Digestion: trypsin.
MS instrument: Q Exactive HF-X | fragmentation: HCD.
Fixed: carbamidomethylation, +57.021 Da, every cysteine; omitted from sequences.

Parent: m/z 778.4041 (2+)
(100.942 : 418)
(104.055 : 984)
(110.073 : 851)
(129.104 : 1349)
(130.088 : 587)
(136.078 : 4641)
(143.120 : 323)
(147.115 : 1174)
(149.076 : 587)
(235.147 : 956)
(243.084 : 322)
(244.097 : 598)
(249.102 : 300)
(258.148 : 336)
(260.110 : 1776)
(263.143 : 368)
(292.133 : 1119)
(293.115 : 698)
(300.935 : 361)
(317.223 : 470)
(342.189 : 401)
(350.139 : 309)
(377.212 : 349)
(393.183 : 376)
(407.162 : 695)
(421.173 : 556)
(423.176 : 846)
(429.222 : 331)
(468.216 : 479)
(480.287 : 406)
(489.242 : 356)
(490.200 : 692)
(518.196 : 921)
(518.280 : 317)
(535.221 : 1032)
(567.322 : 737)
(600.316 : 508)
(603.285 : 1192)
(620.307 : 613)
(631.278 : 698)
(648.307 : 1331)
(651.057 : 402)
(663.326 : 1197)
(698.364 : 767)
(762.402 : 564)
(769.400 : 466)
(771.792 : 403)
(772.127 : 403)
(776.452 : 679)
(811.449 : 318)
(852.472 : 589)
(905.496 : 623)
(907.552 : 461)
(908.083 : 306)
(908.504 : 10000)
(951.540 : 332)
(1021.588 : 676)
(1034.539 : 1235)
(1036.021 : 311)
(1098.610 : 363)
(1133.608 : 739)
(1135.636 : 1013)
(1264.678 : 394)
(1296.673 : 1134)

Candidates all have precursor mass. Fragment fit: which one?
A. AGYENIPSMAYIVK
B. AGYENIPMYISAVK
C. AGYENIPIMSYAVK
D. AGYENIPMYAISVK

(C)
b and y ions with a match: 10 for A, 11 for B, 13 for C and 10 for D.

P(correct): 0.99
Annotated peaks: 104.06 [imm. M], 129.10 [y1-18], 130.09 [y1-17], 136.08 [imm. Y], 147.12 [y1], 244.10 [int(EN)], 292.13 [b3], 293.12 [int(YE)], 317.22 [y3], 342.19 [int(PIM)], 350.14 [int(GYE)], 407.16 [int(YEN)], 429.22 [int(PIMS)], 480.29 [y4], 518.20 [b5-17], 535.22 [b5], 567.32 [y5], 631.28 [b6-17], 648.31 [b6], 663.33 [int(PIMSYA)], 698.36 [y6], 769.40 [precursor-18^2], 811.45 [y7], 908.50 [y8], 1021.59 [y9], 1135.64 [y10], 1264.68 [y11]
Likely also present: MQYVEEGVNLFAR [z=2] - 260.11 [b2], 423.18 [b3], 776.45 [y7], 905.50 [y8], 1034.54 [y9], 1133.61 [y10], 1296.67 [y11]